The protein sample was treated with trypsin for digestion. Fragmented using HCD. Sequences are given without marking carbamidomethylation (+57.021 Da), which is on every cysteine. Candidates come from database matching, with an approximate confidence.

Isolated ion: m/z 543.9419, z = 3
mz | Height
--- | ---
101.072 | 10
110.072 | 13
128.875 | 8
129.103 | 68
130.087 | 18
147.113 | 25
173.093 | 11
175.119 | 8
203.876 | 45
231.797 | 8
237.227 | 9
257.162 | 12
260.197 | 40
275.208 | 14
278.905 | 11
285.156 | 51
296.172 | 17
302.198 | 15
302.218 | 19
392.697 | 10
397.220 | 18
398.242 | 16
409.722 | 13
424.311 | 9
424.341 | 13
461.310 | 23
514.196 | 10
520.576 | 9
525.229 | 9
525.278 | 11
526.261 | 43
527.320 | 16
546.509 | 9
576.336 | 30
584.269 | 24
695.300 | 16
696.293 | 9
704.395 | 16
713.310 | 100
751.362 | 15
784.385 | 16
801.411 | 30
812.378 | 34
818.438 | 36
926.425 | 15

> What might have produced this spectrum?
KPNEDEVNQDSVKK (prob. 0.99)

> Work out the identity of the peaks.
- 101.072: immonium Q
- 129.103: y1-H2O
- 130.087: y1-NH3
- 147.113: y1
- 275.208: y2
- 409.722: y7++
- 461.310: y4
- 576.336: y5
- 584.269: b5
- 695.300: b6-H2O
- 704.395: y6
- 713.310: b6
- 751.362: y13++
- 784.385: a7
- 801.411: y7-NH3
- 812.378: b7
- 818.438: y7
- 926.425: b8

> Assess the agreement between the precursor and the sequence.
The m/z calculates to 543.9408, so the error is +2.0 ppm.

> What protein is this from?
Uncharacterized protein KIAA1143 (KIAA1143, Q96AT1), residues 120 to 133.